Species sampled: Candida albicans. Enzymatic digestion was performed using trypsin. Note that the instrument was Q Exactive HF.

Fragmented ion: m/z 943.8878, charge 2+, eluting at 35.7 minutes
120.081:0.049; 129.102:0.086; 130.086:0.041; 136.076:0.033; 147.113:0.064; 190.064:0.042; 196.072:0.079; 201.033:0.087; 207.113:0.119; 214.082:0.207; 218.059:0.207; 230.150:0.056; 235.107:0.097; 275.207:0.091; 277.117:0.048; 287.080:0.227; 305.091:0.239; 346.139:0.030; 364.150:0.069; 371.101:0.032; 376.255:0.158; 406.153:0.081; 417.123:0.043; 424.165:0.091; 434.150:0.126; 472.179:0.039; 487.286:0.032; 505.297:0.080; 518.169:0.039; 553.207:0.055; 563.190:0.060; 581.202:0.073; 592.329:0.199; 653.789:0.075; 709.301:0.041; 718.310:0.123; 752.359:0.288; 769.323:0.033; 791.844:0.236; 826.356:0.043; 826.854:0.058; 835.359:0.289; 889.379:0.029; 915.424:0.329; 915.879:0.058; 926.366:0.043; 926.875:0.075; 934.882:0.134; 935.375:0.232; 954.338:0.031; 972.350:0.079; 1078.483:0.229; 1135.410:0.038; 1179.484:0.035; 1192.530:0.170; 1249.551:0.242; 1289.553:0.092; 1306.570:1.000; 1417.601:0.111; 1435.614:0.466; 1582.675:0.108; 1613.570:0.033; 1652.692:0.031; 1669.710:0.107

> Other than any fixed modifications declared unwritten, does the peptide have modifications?
Yes. To report: carbamidomethylation on C2 and carbamidomethylation on C11.

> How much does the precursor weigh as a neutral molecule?
1885.761 Da = 2 × (m/z − 1.00728).

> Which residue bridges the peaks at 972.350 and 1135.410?
The spacing of 163.060 matches tyrosine (Y), whose residue mass is 163.063.

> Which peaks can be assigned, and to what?
147.113 y1, 275.207 y2, 376.255 y3, 505.297 y4, 592.329 y5, 752.359 y6, 915.424 y7, 1078.483 y8, 1192.530 y9, 1249.551 y10, 1306.570 y11, 653.789 y11^2, 1435.614 y12, 718.310 y12^2, 1582.675 y13, 791.844 y13^2, 1669.710 y14, 835.359 y14^2, 218.059 b2, 305.091 b3, 581.202 b5, 972.350 b9, 1135.410 b10, 129.102 y1-18, 130.086 y1-17, 487.286 y4-18, 1289.553 y11-17, 1417.601 y12-18, 709.301 y12-18^2, 1652.692 y14-17, 826.356 y14-18^2, 826.854 y14-17^2, 287.080 b3-18, 434.150 b4-18, 563.190 b5-18, 954.338 b9-18, 190.064 a2, 553.207 a5, 934.882 parent-18^2, 935.375 parent-17^2, 207.113 internal-SF-28, 230.150 internal-TK, 235.107 internal-SF, 277.117 internal-FE, 346.139 internal-SFE-18, 364.150 internal-SFE, 120.081 immonium F, 136.076 immonium Y

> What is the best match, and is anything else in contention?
{"GC[Carbamidomethyl]SFEGGNYYC[Carbamidomethyl]SETKK": 0.99}